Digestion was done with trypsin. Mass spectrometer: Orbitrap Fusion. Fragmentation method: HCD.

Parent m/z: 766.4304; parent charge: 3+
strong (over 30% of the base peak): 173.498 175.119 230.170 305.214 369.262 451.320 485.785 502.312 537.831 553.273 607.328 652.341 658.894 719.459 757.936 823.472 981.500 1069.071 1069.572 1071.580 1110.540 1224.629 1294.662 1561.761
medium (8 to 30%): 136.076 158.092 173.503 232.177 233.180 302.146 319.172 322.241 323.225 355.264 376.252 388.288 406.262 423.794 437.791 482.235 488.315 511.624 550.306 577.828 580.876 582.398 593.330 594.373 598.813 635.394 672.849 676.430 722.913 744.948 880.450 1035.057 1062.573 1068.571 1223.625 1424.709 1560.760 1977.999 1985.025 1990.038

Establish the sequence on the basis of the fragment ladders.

Since the precursor at m/z 766.4304 has charge 3+, its neutral mass is 2296.269 Da.

Starting from water plus a proton (19.018), the y series reads from the C-terminus:
y1 175.119: +156.101 = R
y3 319.172: +144.053 = a gap that fits G + S (order open)
y4 482.235: +163.063 = Y
y5 553.273: +71.038 = A
y6 652.341: +99.068 = V
y8 880.450: +228.109 = a gap that fits D + L/I, or E + V, or M + P (order open)
y9 981.500: +101.050 = T
y10 1110.540: +129.040 = E
y11 1223.625: +113.085 = L/I
y12 1294.662: +71.037 = A
y14 1560.760: +266.098 = a gap that fits E + H (order open)
Gap between the last y ion and the whole peptide (MH+): 736.52 = K(+304.21) with the terminal +304.21

What the steps support is (tmtpro)-K(tmtpro)<266.098>ALET<228.109>VAY<144.053>R; they leave the rest open. L = Leu or Ile.

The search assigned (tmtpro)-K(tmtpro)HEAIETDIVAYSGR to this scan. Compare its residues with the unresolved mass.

The gap of 266.098 is HE, calculated 266.102.
The gap of 228.109 is DI, calculated 228.111.
The gap of 144.053 is SG, calculated 144.053.
The peptide's calculated mass is 2296.267 Da.

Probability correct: 99%
Fragment matches:
y1: 175.119
y3: 319.172
y4: 482.235
y5: 553.273
y6: 652.341
y8: 880.450
y9: 981.500
y10: 1110.540
y11: 1223.625
y12: 1294.662
y14: 1560.760
b1(2+): 369.262
b2(2+): 437.791
b3(2+): 502.312
b4(2+): 537.831
b5(2+): 594.373
b6(2+): 658.894
b9(2+): 823.472
y1-NH3: 158.092
y3-NH3: 302.146
imm Y: 136.076
cleaved tag: 305.214
y11+i: 1224.629
y14+i: 1561.761